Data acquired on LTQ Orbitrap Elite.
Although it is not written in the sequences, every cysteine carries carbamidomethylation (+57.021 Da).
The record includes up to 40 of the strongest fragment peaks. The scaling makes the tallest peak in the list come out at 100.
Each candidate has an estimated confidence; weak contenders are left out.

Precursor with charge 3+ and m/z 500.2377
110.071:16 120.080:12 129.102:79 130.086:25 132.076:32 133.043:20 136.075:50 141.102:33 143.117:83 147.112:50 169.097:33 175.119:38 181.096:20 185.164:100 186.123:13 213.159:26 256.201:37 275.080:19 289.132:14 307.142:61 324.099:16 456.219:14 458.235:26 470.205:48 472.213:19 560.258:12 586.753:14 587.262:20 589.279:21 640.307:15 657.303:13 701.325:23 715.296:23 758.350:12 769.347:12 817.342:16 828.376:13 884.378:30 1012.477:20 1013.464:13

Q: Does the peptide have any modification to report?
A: No, there is none to report.

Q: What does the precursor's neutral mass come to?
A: M = (m/z − 1.00728) × 3 = 1497.691 Da.

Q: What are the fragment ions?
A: 147.112 = y1; 307.142 = y2; 470.205 = y3; 640.307 = y5; 769.347 = y6; 884.378 = y7; 1012.477 = y8; 586.753 = y9 2+; 213.159 = b2; 129.102 = y1-H2O; 130.086 = y1-NH3; 289.132 = y2-H2O; 185.164 = a2; 133.043 = immonium C(cam); 136.075 = immonium Y; 1013.464 = y8 M+1

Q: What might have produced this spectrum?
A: LVNCKDEAVYCK (99%)

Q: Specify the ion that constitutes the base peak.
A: Ion a2 is the peak at m/z 185.164: the first 2 residues (LV), charge 1+, minus CO.